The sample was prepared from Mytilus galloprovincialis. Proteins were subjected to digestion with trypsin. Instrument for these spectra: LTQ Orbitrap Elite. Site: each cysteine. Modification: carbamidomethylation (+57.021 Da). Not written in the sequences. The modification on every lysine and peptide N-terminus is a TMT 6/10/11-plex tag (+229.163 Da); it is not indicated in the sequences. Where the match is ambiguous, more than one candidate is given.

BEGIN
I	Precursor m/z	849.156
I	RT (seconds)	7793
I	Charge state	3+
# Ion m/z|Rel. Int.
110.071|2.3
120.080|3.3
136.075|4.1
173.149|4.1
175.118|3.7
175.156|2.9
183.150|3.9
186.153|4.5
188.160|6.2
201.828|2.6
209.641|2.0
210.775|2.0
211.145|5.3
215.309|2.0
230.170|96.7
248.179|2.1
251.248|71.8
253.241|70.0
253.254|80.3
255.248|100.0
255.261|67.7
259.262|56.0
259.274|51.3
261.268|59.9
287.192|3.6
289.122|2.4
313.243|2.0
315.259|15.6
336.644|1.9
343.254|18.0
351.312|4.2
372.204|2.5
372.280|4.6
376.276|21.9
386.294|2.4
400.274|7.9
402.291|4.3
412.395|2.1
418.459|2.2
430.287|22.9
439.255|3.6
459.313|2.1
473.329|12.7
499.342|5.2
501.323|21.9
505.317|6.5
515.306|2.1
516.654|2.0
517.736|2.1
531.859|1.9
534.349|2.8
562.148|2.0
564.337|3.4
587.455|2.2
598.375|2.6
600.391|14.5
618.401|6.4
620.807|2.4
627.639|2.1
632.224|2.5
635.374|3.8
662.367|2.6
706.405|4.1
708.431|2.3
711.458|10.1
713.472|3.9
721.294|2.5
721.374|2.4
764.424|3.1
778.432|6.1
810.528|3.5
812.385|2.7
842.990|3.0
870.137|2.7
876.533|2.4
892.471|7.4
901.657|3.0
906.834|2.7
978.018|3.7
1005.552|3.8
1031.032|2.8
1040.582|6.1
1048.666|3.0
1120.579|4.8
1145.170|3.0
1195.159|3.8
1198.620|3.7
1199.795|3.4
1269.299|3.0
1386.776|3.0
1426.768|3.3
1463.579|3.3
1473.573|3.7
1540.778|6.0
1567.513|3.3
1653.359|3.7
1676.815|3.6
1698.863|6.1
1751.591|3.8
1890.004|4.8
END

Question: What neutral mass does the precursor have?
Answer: First m/z − 1.00728, then × 3: 2544.446 Da.

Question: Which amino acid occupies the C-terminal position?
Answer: K = lysine.

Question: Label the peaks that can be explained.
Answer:
  230.170 intact tag
  430.287 b(2)
  376.276 y(1)
  501.323 b(3)
  343.254 b(1)
  315.259 a(1)
  600.391 y(3)-18
  473.329 a(3)
  711.458 b(5)
  892.471 y(5)
  505.317 y(2)
  618.401 y(3)
  778.432 y(4)
  1120.579 y(7)
  402.291 a(2)
  1005.552 y(6)
  810.528 b(6)
  598.375 b(4)

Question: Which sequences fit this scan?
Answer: LSAPLVEEKDINCLEK [firm, 99%]

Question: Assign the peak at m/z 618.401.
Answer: m/z 618.401 is assigned as y(3), that is, the last 3 residues (LEK), charge 1+.